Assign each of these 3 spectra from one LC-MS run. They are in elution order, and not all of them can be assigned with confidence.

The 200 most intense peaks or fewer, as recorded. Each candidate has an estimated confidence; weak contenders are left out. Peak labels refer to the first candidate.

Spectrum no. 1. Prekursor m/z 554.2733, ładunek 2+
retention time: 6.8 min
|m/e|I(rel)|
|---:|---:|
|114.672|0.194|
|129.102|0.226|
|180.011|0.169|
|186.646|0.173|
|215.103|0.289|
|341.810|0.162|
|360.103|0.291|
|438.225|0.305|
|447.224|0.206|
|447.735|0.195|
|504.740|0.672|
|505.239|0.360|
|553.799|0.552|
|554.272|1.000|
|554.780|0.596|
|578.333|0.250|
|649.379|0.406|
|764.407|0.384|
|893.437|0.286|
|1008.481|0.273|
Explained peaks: y(4) 578.333 | y(5) 649.379 | y(6) 764.407 | y(7) 893.437 | y(7)++ 447.224 | y(8) 1008.481 | y(8)++ 504.740 | b(2) 215.103 | y(7)-H2O++ 438.225 | prec++ 554.272 | int DED 360.103 | y(8)++ M+1 505.239
Best match: VDEDAKQFR
Posterior probability: 0.99
Neutral mass: 1106.532 Da | Order not shown by the fragments: K6-R9

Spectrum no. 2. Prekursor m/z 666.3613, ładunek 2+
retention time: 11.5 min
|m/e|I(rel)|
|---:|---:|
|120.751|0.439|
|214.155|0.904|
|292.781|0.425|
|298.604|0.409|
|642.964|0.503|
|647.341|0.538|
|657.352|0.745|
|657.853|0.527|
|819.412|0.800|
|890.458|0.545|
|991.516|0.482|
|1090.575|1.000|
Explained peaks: y(7) 647.341 | y(9) 819.412 | y(10) 890.458 | y(11) 991.516 | y(12) 1090.575 | a(2) 214.155 | prec-H2O++ 657.352 | prec-H2O++ M+1 657.853
Best match: QIVTATADGAVASK
Posterior probability: 0.90
Neutral mass: 1330.708 Da | Order not shown by the fragments: Q1-I2, T6-A7, D8-K14

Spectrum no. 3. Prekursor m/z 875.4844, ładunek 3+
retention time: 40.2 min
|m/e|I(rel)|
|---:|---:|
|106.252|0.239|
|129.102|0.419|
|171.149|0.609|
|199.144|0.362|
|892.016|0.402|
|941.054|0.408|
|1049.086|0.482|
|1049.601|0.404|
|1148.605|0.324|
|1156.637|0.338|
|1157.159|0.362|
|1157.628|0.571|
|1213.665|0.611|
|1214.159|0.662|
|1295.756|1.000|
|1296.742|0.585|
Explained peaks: y(12) 1295.756 | y(18)++ 941.054 | y(20)++ 1049.086 | y(22)++ 1156.637 | y(23)++ 1213.665 | b(2) 199.144 | a(2) 171.149 | y(23)++ M+1 1214.159
Best match: VVNSQTDVTGTVKPLGDLVWAGVLR
Posterior probability: 0.60
Neutral mass: 2623.431 Da

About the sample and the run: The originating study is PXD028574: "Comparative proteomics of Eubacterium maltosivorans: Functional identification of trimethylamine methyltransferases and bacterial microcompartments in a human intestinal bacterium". Sampled organism(s): Eubacterium maltosivorans. Eubacterium maltosivorans, a human gut bacterium, was grown on different quaternary amines (carnitine, choline, betaine) and a further condition to identify proteins such as trimethylamine methyltransferases and bacterial microcompartment proteins involved in their degradation. Each condition was done in two biological replicates and analysed by shotgun proteomics. Sample conditions: material: cells; medium: basal medium with 2.5 g/L peptone and 2.5 g/L yeast extract; treatment: betaine; dose: 20 mM; time: late exponential phase. Enzyme used for proteolysis: trypsin. MS/MS on Orbitrap Exploris 480, fragmentation by HCD.